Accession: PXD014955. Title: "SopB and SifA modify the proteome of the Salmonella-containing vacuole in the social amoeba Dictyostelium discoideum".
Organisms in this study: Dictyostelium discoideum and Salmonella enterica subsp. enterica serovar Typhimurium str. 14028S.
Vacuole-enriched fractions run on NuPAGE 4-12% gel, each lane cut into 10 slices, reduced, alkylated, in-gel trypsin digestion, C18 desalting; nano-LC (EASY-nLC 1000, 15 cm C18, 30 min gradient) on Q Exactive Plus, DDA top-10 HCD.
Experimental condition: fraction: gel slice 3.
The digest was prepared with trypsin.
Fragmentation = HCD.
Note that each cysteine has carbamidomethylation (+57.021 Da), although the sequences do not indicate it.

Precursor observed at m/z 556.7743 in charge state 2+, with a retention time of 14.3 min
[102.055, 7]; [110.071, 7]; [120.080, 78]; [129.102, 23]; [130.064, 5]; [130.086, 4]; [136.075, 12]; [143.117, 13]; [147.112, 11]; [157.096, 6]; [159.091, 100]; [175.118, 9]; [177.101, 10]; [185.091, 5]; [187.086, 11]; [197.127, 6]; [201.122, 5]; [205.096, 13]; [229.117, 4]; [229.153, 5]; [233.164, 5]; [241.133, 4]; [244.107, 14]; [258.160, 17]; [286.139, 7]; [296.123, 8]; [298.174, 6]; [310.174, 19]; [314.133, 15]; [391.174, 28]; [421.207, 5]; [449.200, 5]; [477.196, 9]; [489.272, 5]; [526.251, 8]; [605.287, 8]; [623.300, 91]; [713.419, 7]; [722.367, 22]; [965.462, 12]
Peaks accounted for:
ion	m/z
y1	147.112
y2	310.174
y4	526.251
y5	623.300
y6	722.367
y8	965.462
b2	205.096
b3	391.174
y1-H2O	129.102
y1-NH3	130.086
y3-H2O	421.207
y5-H2O	605.287
b2-H2O	187.086
a2	177.101
int. PS-CO	157.096
int. PS	185.091
int. VP	197.127
int. GW	244.107
int. PSE-H2O	296.123
int. PSE	314.133
int. PSEY	477.196
imm. E	102.055
imm. F	120.080
imm. Y	136.075
imm. W	159.091
Proposed peptides:
1) FGWVPSEYK [confident, 99%]
Mods: none | Chemical formula: C55H73N11O14 | Calculated monoisotopic mass: 1111.5338 Da | Share of listed intensity explained: 83% | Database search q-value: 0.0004 | Source protein: NACHT domain-containing protein (DDB_G0293032, Q54CE3) | Location: 236-244 | Precursor neutral mass: 1111.534 Da | Residues whose order the peaks leave open: S6-E7